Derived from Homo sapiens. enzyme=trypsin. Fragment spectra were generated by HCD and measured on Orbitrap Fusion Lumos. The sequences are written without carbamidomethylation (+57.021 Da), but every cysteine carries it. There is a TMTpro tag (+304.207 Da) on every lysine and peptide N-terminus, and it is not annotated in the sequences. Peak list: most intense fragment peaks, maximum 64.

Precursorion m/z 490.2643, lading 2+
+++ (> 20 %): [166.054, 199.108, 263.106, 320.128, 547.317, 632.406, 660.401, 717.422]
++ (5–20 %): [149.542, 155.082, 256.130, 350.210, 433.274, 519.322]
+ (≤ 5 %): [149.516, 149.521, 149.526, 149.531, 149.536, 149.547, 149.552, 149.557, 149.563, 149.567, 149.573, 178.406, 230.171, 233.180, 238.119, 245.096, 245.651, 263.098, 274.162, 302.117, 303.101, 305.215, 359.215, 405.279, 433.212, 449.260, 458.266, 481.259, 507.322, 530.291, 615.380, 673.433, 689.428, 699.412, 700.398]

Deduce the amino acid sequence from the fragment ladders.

The 2+ precursor at m/z 490.2643 corresponds to a neutral mass of 978.514 Da.

The y ions, taken from the C-terminus, build up from water plus a proton (19.018):
y1 166.054: +147.036 = M(+15.99)
y2 263.106: +97.052 = P
y3 320.128: +57.022 = G
y4 433.212: +113.084 = L/I
From the last y ion up to MH+: 546.31 = a mass that would fit N + Q, after taking off the terminal +304.21

Beginning at a proton (1.007), read the b ions from the N-terminus:
b1 433.274: +432.267 = Q with the terminal +304.21
b(n) 547.317: +114.043 = a mass that would fit N, or G + G
b(n) 660.401: +113.084 = L/I
b(n) 717.422: +57.021 = G
Interval from the last b ion to the full peptide (MH+ less H2O): 244.09 = a mass that would fit D + E, or M(+15.99) + P

That gives Q[114.043]LGPM[+15.9949]; these steps do not settle the rest. L = Leu or Ile.

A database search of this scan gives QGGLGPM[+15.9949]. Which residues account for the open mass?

- GG: calculated 114.043, observed 114.043
The peptide's calculated mass is 978.513 Da.

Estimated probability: 99%
Explained peaks: 166.054: y1; 263.106: y2; 320.128: y3; 433.212: y4; 433.274: b1; 547.317: b3; 660.401: b4; 717.422: b5; 199.108: y2-CH4SO; 245.096: y2-H2O; 256.130: y3-CH4SO; 302.117: y3-H2O; 530.291: b3-NH3; 699.412: b5-H2O; 700.398: b5-NH3; 405.279: a1; 519.322: a3; 632.406: a4; 689.428: a5; 458.266: parent-CH4SO²⁺; 481.259: parent-H2O²⁺; 155.082: internal GP; 305.215: intact tag